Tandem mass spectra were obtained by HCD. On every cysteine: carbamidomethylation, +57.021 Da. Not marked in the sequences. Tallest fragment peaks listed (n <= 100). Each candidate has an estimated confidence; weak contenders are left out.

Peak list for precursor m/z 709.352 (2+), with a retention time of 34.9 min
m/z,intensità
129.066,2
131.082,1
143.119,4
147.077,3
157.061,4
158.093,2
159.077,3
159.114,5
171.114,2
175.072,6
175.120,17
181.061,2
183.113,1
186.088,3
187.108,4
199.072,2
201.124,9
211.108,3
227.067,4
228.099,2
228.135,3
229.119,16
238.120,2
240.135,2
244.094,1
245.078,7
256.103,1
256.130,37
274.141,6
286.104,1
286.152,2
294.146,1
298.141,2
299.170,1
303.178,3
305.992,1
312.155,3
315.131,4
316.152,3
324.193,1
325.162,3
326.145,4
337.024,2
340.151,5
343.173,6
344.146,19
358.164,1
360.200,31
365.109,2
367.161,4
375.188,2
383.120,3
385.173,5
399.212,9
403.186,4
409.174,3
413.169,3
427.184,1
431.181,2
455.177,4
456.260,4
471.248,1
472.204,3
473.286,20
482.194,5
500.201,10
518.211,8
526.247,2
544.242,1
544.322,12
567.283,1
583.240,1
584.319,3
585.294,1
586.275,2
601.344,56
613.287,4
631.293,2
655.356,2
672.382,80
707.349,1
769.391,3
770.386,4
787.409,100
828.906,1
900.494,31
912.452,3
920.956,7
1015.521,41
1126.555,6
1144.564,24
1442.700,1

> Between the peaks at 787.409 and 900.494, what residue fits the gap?
The step is 113.085; leucine or isoleucine (L/I) has residue mass 113.084 and matches it.

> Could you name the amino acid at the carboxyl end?
R, that is, arginine.

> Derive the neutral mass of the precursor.
1416.689 Da, calculated as (m/z − 1.00728) × 2.

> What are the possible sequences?
SSVEDIDAGAIGQR 99%

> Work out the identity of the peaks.
int. AG 129.066, int. IG-CO 143.119, a2 147.077, b2-H2O 157.061, y1-NH3 158.093, int. SV-CO 159.114, int. IG 171.114, b2 175.072, y1 175.120, int. GQ 186.088, int. SV 187.108, int. VE-CO 201.124, int. VE-H2O 211.108, int. ED-H2O 227.067, int. VE 229.119, int. DAG 244.094, int. ED 245.078, b3-H2O 256.130, b3 274.141, y2-NH3 286.152, int. SVE-H2O 298.141, int. IGQ 299.170, y2 303.178, int. DAGA 315.131, int. SVE 316.152, int. EDI-H2O 340.151, y3-NH3 343.173, int. VED 344.146, int. EDI 358.164, y3 360.200, a4 375.188, b4-H2O 385.173, b4 403.186, int. SVED 431.181, y4-NH3 456.260, y4 473.286, b5-H2O 500.201, b5 518.211, y5 544.322, y6-NH3 584.319, y6 601.344, b6-H2O 613.287, b6 631.293, y7-NH3 655.356, y7 672.382, y8-NH3 770.386, y8 787.409, y9 900.494, y10 1015.521, y11-H2O 1126.555, y11 1144.564

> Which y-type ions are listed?
y1, y2, y3, y4, y5, y6, y7, y8, y9, y10 and y11.